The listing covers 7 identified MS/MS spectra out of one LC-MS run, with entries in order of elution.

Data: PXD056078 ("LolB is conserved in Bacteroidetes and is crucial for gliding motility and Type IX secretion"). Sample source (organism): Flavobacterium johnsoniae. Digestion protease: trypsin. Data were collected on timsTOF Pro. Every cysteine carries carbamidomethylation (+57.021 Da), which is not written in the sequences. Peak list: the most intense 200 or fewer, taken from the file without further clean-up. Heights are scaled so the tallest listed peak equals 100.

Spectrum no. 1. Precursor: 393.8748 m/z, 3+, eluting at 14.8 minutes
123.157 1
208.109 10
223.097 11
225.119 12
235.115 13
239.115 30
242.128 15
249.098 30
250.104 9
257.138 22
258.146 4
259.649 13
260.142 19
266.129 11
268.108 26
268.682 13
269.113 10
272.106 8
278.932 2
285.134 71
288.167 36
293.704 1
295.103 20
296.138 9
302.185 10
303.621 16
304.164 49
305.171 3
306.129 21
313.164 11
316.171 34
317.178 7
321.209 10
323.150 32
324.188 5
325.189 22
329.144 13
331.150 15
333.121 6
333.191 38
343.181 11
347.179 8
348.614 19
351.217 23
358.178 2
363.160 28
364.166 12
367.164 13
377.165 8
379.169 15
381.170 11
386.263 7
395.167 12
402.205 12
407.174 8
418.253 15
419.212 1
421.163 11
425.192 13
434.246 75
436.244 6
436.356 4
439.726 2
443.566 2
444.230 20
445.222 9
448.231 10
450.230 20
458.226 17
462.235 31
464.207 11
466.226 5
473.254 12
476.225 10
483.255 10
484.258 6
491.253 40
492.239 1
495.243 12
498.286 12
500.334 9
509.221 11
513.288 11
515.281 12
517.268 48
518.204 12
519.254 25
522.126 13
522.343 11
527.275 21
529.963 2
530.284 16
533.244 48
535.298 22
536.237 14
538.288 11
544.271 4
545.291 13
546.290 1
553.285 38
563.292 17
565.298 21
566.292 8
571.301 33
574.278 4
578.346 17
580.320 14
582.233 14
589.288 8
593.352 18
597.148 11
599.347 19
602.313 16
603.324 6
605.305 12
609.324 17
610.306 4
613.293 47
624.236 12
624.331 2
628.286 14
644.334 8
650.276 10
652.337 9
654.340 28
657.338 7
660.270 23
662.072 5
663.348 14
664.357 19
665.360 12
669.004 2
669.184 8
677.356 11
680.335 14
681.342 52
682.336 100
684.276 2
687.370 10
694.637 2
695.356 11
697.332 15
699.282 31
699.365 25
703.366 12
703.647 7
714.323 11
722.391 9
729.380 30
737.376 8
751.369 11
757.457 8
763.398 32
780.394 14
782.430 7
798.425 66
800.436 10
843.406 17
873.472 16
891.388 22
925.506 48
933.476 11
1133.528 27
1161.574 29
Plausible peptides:
1) FHPVQHTWK, 99%
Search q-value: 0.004; Neutral mass: 1178.603 Da
Identified fragments:
mz,ion
682.34,y_5-NH3+
434.25,y_3+
285.13,b_2+
798.43,y_6+
681.34,y_5-H2O+
553.29,y_4-H2O+
333.19,y_2+
316.17,y_2-NH3+
571.30,y_4+
699.37,y_5+
325.19,PVQ internal
257.14,a_2+
563.29,PVQHT internal
609.32,b_5+
425.19,HTW internal
439.73,y_7-NH3++

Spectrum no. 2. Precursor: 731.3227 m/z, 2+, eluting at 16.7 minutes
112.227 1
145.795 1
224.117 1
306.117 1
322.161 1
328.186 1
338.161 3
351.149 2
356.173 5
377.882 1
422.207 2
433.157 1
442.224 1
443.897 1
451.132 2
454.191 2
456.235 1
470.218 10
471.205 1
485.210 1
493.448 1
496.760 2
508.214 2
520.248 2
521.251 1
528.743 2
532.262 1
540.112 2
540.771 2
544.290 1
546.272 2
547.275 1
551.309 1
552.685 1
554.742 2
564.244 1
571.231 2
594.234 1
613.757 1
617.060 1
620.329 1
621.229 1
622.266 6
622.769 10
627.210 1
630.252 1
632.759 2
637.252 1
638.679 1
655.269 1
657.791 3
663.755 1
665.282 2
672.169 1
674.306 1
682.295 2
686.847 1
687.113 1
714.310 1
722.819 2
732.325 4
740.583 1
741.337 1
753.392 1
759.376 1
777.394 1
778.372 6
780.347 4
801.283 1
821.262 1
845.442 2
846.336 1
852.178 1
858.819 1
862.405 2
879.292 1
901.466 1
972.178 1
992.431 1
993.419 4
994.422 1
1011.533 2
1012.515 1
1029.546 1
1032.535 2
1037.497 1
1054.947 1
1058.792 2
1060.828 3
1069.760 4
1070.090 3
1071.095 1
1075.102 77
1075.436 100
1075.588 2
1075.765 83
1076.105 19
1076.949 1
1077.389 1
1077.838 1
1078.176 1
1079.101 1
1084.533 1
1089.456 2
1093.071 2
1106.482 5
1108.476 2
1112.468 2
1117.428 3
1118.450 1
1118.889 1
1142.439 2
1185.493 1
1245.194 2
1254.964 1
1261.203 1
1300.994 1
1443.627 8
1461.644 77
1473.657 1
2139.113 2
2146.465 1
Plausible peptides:
1) FAHNPDCVNTMR, 90%
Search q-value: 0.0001; Protein: Acyltransferase 3 domain-containing protein (Fjoh_1350, A5FK91); Neutral mass: 1460.631 Da
Identified fragments:
mz,ion
1461.64,precursor+
470.22,b_4+
622.27,y_10++
356.17,b_3+
1106.48,y_9+
780.35,y_6+
657.79,y_11++
338.16,b_3-H2O+
665.28,b_6-NH3+
682.30,b_6+
1089.46,y_9-NH3+
722.82,precursor-NH3++
613.76,y_10-NH3++
442.22,a_4+
992.43,y_8+
620.33,y_5+
471.21,b_8++

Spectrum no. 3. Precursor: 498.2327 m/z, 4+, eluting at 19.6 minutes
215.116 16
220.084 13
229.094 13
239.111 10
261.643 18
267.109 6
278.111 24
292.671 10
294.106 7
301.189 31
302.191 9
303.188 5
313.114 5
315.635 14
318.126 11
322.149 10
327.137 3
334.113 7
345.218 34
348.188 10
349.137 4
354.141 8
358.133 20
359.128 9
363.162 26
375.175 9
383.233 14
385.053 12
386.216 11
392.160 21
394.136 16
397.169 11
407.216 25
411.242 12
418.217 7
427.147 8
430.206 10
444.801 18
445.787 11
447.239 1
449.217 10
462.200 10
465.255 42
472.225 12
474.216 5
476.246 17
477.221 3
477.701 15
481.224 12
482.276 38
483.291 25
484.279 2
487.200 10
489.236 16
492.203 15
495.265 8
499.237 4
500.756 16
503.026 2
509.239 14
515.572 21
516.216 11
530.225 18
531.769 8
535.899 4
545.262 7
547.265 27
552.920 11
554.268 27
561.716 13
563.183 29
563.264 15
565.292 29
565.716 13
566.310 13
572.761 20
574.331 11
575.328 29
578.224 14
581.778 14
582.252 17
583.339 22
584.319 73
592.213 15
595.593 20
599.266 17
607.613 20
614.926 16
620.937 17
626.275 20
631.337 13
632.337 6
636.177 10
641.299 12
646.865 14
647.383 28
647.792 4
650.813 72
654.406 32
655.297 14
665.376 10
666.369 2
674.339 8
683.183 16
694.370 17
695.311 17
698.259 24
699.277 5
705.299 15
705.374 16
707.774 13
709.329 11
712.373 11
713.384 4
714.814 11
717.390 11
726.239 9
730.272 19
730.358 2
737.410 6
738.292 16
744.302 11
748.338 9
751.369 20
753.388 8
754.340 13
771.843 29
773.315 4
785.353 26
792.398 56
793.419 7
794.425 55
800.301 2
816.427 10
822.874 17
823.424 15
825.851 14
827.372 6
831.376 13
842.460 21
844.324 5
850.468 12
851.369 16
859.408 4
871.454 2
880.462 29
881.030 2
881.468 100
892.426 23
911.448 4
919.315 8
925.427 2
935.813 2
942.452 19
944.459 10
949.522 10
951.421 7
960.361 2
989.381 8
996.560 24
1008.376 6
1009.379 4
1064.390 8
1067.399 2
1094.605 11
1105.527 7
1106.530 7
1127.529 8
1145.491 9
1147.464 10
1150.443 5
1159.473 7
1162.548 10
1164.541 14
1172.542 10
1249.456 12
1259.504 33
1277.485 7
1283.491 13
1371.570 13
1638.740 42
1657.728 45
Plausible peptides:
1) LGYNNEHGYETETHIGR, 99%
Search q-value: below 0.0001; Protein: Multicopper oxidase, type 3 (Fjoh_0192, A5FNJ2); Neutral mass: 1988.902 Da
Identified fragments:
mz,ion
1638.74,y_14-H2O+
465.26,y_4-NH3+
482.28,y_4+
345.22,y_3+
771.84,y_13++
407.22,y_7++
583.34,y_5+
572.76,y_10-H2O++
626.28,y_16+++
942.45,y_8+
694.37,y_6-H2O+
215.12,y_2-NH3+
581.78,y_10++
566.31,y_5-NH3+
641.30,y_11-H2O++
516.22,b_9-NH3++
552.92,y_14+++
712.37,y_6+
714.81,y_12++
1162.55,y_10+
430.21,b_4-H2O+
1159.47,b_10-H2O+
1106.53,y_9+ isotope
1105.53,y_9+
925.43,y_8-NH3+

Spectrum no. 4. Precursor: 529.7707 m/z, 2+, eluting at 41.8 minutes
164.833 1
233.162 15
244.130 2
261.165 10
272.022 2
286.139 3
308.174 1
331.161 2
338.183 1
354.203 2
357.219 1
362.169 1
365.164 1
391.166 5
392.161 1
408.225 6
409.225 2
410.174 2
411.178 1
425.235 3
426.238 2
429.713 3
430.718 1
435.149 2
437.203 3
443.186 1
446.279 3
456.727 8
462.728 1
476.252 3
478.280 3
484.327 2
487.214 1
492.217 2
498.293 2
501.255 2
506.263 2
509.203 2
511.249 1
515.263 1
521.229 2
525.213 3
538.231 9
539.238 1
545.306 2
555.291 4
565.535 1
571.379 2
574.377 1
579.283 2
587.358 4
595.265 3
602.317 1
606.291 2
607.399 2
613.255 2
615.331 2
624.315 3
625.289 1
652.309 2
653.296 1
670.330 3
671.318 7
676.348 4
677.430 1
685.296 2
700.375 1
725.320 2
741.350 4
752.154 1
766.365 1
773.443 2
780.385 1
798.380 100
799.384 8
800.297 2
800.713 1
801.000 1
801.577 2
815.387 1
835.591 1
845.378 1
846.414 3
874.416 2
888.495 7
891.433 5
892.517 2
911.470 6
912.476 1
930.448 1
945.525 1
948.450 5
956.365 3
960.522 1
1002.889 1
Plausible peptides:
1) FIGADFFNK, 99%
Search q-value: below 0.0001; Protein: Cytidylate kinase (cmk, A5FG91); Neutral mass: 1057.527 Da
Identified fragments:
mz,ion
798.38,b_7+
233.16,a_2+
799.38,b_7+ isotope
911.47,y_8+
408.23,y_3+
555.29,y_4+
741.35,y_6+
670.33,y_5+
652.31,y_5-H2O+
244.13,y_2-NH3+
410.17,DFF internal
409.23,y_3+ isotope
780.39,b_7-H2O+
653.30,y_5-NH3+
411.18,DFF internal isotope
912.48,y_8+ isotope

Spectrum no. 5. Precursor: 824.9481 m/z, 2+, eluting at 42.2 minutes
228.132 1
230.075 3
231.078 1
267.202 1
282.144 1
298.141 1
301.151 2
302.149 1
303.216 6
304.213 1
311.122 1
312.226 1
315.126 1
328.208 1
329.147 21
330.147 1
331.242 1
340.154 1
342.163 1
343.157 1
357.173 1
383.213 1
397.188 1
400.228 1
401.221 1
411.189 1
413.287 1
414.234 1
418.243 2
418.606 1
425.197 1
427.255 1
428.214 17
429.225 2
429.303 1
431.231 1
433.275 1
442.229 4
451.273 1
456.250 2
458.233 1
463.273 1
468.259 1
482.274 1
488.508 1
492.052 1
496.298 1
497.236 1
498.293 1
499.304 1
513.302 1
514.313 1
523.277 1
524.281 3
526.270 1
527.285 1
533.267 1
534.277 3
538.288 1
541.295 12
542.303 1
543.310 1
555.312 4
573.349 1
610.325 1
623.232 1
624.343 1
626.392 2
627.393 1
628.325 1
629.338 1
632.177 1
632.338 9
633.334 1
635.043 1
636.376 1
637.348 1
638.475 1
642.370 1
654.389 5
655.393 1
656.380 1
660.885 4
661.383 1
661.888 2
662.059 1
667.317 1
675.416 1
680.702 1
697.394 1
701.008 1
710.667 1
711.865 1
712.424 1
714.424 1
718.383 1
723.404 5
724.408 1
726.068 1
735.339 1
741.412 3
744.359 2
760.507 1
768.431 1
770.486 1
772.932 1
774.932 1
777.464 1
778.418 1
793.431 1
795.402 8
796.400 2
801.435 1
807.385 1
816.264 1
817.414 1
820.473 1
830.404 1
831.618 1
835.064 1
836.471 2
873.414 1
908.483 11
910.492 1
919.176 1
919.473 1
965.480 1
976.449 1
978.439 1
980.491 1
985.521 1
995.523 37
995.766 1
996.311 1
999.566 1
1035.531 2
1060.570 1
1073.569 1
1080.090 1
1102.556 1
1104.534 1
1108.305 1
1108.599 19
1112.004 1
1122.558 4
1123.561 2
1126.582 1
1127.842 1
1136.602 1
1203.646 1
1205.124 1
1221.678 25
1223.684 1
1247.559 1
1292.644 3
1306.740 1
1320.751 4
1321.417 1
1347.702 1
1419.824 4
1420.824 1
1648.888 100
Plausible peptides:
1) NDVVLISLYVDDKR, 99%
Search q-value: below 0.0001; Neutral mass: 1647.882 Da
Identified fragments:
mz,ion
1648.89,precursor+
995.52,y_8+
1221.68,y_10+
329.15,b_3+
1108.60,y_9+
428.21,b_4+
541.30,b_5+
908.48,y_7+
632.34,y_5+
795.40,y_6+
303.22,y_2+
654.39,b_6+
723.40,b_7-H2O+
1320.75,y_11+
1419.82,y_12+
660.89,y_11++
524.28,b_5-NH3+
230.08,b_2+
741.41,b_7+
796.40,y_6+ isotope
626.39,a_6+
418.24,y_3+
301.15,a_3+
836.47,b_8-H2O+
411.19,b_4-NH3+
533.27,y_4+
400.23,y_3-H2O+
636.38,b_6-H2O+
999.57,b_9-H2O+
661.38,y_11++ isotope
655.39,b_6+ isotope
401.22,y_3-NH3+
312.23,VVL internal
637.35,b_6-NH3+
330.15,b_3+ isotope
1420.82,y_12+ isotope
724.41,b_7-H2O+ isotope
513.30,a_5+
627.39,a_6+ isotope
231.08,b_2+ isotope
427.26,DVVL internal
542.30,b_5+ isotope

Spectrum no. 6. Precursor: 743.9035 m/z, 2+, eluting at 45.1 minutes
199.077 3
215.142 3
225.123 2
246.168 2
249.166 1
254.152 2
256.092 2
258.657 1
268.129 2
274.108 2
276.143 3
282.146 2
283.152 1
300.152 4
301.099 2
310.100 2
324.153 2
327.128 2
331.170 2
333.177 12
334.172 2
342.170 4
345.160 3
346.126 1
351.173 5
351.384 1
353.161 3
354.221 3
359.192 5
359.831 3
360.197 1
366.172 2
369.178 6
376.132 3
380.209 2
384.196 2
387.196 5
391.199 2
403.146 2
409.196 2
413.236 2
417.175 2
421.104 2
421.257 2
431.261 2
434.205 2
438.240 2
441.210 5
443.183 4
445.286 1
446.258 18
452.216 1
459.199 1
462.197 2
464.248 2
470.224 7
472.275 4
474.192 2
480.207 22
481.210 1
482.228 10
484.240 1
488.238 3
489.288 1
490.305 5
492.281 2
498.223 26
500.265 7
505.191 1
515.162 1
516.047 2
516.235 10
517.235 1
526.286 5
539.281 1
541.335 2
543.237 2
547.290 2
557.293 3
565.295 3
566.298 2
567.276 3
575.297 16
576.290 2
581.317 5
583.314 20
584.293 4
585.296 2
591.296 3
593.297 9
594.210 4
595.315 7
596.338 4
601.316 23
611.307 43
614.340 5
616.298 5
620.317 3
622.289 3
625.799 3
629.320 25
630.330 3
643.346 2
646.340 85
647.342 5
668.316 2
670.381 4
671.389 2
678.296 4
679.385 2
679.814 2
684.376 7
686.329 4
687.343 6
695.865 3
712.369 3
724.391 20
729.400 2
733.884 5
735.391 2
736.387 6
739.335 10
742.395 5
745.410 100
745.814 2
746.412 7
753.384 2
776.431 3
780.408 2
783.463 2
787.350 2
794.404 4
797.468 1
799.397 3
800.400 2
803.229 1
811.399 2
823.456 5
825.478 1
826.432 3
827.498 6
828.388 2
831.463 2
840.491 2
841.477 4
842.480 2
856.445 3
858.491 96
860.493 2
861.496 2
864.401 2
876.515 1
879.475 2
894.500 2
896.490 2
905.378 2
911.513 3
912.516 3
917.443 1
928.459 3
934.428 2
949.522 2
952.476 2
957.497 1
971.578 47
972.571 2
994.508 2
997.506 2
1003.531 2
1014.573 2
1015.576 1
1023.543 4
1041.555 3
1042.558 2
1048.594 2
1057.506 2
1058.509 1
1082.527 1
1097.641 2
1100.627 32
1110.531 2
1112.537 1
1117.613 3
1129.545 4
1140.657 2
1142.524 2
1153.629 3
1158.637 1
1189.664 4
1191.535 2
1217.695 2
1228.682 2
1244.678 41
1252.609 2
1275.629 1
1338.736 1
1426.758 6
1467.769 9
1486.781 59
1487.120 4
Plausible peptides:
1) ELGSEILVAELGEK, 99%
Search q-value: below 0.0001; Protein: Ribosomal protein L11 methyltransferase (prmA, A5FE47); Neutral mass: 1485.792 Da
Identified fragments:
mz,ion
858.49,y_8+
646.34,y_6+
971.58,y_9+
611.31,b_6-H2O+
1244.68,y_12+
1100.63,y_10+
498.22,b_5-H2O+
629.32,b_6+
601.32,a_6+
724.39,b_7-H2O+
446.26,y_4+
575.30,y_5+
333.18,y_3+
516.24,b_5+
369.18,b_4-H2O+
823.46,b_8-H2O+
647.34,y_6+ isotope
670.38,y_13-H2O++
841.48,b_8+
1023.54,b_10-H2O+
300.15,b_3+
1041.56,b_10+
557.29,y_5-H2O+
488.24,a_5+
215.14,a_2+
1042.56,b_10+ isotope
282.15,b_3-H2O+
894.50,b_9-H2O+
679.39,y_13++
735.39,precursor-NH3++
225.12,b_2-H2O+
842.48,b_8+ isotope
840.49,y_8-H2O+
517.24,b_5+ isotope

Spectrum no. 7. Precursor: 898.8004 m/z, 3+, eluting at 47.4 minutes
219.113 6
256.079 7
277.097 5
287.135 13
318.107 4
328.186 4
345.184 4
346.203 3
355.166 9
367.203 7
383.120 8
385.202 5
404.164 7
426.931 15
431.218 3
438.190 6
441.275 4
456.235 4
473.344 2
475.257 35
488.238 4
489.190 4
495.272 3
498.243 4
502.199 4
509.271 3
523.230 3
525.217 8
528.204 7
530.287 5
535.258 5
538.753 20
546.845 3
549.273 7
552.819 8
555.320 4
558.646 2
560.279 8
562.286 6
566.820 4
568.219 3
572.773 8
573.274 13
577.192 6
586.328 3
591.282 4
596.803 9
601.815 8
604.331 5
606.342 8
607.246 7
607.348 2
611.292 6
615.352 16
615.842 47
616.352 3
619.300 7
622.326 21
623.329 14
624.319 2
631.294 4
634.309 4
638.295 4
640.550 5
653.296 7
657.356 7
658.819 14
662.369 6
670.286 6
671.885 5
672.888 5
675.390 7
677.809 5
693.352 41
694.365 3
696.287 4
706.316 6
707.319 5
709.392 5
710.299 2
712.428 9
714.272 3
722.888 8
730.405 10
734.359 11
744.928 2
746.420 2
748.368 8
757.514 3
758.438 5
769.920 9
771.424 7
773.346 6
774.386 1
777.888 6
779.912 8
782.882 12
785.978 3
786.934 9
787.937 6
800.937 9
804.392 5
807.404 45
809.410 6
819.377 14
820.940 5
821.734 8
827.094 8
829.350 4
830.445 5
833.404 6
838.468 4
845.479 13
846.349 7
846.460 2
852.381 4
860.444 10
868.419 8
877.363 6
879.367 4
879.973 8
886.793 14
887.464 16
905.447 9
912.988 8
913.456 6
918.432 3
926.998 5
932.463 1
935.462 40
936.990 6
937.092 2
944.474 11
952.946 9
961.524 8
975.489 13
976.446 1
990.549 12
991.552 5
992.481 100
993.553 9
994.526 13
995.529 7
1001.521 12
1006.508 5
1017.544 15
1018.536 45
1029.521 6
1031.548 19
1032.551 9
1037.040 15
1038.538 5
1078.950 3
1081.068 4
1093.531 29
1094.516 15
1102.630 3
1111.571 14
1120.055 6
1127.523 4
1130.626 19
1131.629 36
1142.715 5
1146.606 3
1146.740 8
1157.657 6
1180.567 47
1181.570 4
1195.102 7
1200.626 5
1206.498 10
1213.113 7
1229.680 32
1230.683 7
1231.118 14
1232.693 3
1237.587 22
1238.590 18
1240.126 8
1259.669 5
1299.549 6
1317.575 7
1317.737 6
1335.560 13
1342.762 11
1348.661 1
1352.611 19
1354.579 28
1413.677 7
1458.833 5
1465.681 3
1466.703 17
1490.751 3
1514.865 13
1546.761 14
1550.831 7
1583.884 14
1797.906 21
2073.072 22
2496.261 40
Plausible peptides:
1) VVADAPHDVLLVLDGSTGQNAFEQAK, 99%
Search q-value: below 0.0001; Protein: Signal recognition particle receptor FtsY (ftsY, A0A1M6WQJ9); Neutral mass: 2693.379 Da
Identified fragments:
mz,ion
992.48,y_9+
1180.57,y_11+
807.40,y_7+
693.35,y_6+
935.46,y_8+
2496.26,y_24+
475.26,y_4+
1229.68,b_12+
1093.53,y_10+
1237.59,y_12+
2073.07,b_21+
622.33,y_5+
538.75,y_10-NH3++
1352.61,y_13+
1130.63,b_11+
1238.59,y_12+ isotope
615.35,b_12++
887.46,y_17-NH3++
1017.54,b_10+
1037.04,b_21++
1111.57,y_21-NH3++
1546.76,y_15-H2O+
623.33,y_5+ isotope
287.14,TGQ internal
1001.52,b_20++
782.88,y_15++
1342.76,b_13+
355.17,ADAP internal
606.34,b_12-H2O++
1240.13,y_24-NH3++
367.20,b_4-H2O+
1230.68,b_12+ isotope
675.39,PHDVLL internal
619.30,y_12++
1213.11,y_23++
219.11,AF internal
936.99,y_18-NH3++
671.89,b_13++
328.19,DVL internal
1181.57,y_11+ isotope
488.24,y_9-NH3++
441.28,DVLL internal
1465.68,y_14+
509.27,b_10++
1146.61,y_22-H2O++
918.43,y_8-NH3+
1102.63,a_11+
774.39,y_15-NH3++